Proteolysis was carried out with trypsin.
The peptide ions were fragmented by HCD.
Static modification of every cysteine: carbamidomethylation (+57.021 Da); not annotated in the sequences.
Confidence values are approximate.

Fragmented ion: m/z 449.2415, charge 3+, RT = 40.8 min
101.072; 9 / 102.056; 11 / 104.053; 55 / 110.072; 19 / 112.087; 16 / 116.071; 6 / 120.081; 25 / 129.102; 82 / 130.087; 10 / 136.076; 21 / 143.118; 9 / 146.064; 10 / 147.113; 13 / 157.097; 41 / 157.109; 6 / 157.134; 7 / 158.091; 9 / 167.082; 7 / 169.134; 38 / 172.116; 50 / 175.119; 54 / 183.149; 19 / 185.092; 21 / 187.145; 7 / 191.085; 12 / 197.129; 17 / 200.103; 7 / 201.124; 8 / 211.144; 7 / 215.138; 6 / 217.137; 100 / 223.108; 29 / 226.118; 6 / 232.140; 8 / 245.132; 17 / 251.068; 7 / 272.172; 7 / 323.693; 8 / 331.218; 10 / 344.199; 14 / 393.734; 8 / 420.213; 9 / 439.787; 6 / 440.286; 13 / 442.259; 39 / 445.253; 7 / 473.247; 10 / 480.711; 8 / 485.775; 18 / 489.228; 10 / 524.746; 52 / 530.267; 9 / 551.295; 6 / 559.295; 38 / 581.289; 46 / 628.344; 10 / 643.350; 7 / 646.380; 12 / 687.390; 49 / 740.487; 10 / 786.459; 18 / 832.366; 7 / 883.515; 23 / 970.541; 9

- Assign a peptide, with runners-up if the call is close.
  MIMSPVKNNVGR [99%]

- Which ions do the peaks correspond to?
  imm(M) 104.053; imm(R-NH3) 112.087; y1-H2O 157.109; y1-NH3 158.091; y1 175.119; a2 217.137; y2 232.140; b2 245.132; y6^2 344.199; y7^2 393.734; y8^2 442.259; y4 445.253; y9^2 485.775; y10^2 551.295; y5 559.295; y6 687.390; y7 786.459; y8 883.515; y9 970.541

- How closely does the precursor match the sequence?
  The theoretical value, m/z 449.2408, yields a relative error of +1.5 ppm.

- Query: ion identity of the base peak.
  Ion: a2. m/z: 217.137. Corresponds to the first 2 residues (MI), charge 1+, minus CO.

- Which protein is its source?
  Protein FAM3D (FAM3D, Q96BQ1), residues 88 to 99.

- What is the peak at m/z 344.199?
  You are looking at y6^2 at m/z 344.199, which corresponds to the last 6 residues (KNNVGR), charge 2+.